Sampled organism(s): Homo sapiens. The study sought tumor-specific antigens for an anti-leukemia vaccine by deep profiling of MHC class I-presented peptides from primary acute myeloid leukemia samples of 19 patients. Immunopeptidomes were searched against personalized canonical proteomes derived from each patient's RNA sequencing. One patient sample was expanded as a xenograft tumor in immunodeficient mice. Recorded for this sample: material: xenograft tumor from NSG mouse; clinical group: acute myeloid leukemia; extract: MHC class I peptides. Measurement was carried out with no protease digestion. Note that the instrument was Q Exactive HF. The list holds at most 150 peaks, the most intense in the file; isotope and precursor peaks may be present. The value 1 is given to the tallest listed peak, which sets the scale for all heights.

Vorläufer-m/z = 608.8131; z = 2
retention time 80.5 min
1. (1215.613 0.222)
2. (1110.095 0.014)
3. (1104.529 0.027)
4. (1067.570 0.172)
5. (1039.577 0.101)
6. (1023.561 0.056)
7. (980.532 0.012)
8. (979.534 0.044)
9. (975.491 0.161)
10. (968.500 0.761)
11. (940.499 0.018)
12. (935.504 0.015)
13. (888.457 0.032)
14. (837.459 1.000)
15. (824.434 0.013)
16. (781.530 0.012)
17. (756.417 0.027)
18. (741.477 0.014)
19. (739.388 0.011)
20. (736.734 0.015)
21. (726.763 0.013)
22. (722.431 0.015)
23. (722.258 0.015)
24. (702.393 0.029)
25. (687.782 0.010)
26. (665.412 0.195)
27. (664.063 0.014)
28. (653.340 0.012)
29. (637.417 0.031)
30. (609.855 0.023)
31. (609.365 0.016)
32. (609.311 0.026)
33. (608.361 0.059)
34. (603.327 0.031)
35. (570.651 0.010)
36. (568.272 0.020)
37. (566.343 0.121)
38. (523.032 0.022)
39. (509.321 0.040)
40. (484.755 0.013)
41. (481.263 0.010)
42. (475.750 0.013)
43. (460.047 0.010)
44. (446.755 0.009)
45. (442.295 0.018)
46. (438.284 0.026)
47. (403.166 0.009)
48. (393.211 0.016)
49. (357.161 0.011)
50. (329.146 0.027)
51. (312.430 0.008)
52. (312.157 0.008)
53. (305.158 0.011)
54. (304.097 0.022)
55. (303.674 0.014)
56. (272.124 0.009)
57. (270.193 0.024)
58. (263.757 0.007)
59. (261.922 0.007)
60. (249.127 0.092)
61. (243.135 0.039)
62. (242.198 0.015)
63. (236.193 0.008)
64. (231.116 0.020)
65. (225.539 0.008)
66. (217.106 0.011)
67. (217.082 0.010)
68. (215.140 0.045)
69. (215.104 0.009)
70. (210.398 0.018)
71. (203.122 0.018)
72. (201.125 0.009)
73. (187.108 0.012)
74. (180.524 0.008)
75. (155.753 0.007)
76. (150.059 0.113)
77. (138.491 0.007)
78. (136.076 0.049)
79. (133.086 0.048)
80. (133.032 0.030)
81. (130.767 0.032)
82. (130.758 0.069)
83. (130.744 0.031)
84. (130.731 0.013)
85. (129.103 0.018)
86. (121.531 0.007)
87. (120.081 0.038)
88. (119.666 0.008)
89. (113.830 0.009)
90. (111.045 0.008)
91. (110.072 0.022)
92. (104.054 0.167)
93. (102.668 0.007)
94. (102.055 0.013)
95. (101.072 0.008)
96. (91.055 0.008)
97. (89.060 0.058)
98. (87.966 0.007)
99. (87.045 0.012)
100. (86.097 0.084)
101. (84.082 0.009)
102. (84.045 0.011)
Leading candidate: RLPAAGVGDMVM
Reliability: confident, 99%
Could also be: nothing close
Modified residues: none | Molecular formula: C51H89N15O15S2 | Calculated monoisotopic mass: 1215.6104 Da | Bond coverage: 9 of 11 | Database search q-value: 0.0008 | Protein: Large ribosomal subunit protein uL14 (RPL23, P62829) | Residues: 51-62 | Stretches of unproven order: R1-L2, P3-A4
Fragment ions:
m/z 150.059: y1
m/z 249.127: y2
m/z 270.193: b2
m/z 438.284: b4
m/z 509.321: b5
m/z 566.343: b6
m/z 665.412: b7
m/z 722.431: b8
m/z 837.459: b9
m/z 968.500: b10
m/z 484.755: b10^2
m/z 1067.570: b11
m/z 231.116: y2-H2O
m/z 475.750: b10-H2O^2
m/z 242.198: a2
m/z 637.417: a7
m/z 1039.577: a11
m/z 272.124: int(VGD)
m/z 304.097: int(GDM)
m/z 329.146: int(GVGD)
m/z 403.166: int(VGDM)
m/z 86.097: Imm-L/I
m/z 104.054: Imm-M